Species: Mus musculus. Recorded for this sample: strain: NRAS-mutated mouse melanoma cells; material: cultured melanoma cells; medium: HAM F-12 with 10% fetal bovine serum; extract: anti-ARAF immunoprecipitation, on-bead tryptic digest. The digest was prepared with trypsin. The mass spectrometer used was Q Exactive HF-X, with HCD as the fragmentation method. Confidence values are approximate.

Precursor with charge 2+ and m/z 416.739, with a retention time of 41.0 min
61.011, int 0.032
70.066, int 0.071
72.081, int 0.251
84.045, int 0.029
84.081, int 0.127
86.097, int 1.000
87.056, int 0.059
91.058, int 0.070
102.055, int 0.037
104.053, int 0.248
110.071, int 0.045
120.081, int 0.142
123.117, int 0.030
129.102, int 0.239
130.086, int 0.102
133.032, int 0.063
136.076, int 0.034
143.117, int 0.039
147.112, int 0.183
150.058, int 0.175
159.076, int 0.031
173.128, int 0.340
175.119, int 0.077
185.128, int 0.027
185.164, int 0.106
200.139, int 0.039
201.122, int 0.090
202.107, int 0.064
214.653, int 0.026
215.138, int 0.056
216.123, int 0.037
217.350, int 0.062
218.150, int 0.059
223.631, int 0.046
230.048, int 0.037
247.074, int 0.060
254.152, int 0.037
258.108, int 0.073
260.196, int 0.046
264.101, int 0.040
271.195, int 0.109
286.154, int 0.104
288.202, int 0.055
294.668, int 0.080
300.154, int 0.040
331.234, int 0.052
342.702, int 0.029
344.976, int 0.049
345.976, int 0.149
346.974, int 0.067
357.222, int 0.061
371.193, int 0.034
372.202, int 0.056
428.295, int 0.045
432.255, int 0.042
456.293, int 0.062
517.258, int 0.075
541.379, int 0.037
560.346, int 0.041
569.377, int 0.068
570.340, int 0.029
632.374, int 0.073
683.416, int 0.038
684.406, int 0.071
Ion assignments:
y(1)+ 150.058
y(2)+ 264.101
b(2)+ 201.122
b(3)+ 357.222
b(4)+ 456.293
b(5)+ 569.377
b(6)+ 683.416
y(2)-NH3+ 247.074
a(2)+ 173.128
a(4)+ 428.295
a(5)+ 541.379
imm(V) 72.081
imm(L/I) 86.097
imm(N) 87.056
imm(M) 104.053
Top candidate: LSRVINM, probability 95%
Monoisotopic mass: 831.4637 Da | Intensity explained: 44% | Cleavages seen: 5 of 6 | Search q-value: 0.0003 | Protein: 26S proteasome non-ATPase regulatory subunit 6 (Psmd6, Q99JI4) | Location: 383-389 | Species: Mus musculus | Stretches of unproven order: L1-S2